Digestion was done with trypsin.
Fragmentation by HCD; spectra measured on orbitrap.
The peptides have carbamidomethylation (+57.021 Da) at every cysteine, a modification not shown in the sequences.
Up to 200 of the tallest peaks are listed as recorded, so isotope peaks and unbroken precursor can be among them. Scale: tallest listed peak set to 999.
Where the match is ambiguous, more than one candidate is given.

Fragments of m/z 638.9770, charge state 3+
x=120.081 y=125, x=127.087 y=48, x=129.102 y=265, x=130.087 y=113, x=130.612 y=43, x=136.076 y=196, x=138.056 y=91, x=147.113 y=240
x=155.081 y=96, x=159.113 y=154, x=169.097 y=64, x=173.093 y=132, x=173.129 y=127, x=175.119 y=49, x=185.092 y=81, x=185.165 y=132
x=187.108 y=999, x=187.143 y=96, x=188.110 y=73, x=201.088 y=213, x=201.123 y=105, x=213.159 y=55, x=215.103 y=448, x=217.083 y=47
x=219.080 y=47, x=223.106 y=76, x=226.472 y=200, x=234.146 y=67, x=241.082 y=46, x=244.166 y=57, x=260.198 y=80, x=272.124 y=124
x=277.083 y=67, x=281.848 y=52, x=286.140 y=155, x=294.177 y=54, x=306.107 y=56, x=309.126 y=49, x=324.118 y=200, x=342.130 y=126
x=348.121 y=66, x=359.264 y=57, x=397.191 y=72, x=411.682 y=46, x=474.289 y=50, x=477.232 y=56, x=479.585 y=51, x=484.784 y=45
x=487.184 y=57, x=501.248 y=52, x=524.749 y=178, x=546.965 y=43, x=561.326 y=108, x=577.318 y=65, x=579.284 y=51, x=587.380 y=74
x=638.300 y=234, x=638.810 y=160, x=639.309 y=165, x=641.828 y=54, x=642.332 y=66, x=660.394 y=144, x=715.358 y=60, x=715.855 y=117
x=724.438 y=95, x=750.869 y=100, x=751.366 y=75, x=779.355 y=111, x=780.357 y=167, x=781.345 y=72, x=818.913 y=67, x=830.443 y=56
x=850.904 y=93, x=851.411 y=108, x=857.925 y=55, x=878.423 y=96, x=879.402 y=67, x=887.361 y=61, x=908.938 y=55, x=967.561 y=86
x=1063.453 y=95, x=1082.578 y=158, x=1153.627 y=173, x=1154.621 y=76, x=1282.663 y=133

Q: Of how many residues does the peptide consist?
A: Residue count: 18.

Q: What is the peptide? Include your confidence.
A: DVAEAM[Oxidation]EADSGVHLDVLK
Conf.: 99%
Alternative assignments: none close

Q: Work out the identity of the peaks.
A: 129.102: y1-H2O+; 130.087: y1-NH3+; 147.113: y1+; 187.108: a2+; 188.110: a2+ isotope; 215.103: b2+; 260.198: y2+; 272.124: int(AEA); 286.140: b3+; 348.121: int(EAM[Oxidation]); 359.264: y3+; 474.289: y4+; 577.318: y11++; 587.380: y5+; 641.828: y12++; 642.332: y12++ isotope; 715.358: y13++; 724.438: y6+; 750.869: y14++; 751.366: y14++ isotope; 818.913: y16-CH4SO++; 850.904: y16++; 851.411: y16++ isotope; 967.561: y9+; 1082.578: y10+; 1153.627: y11+; 1154.621: y11+ isotope; 1282.663: y12+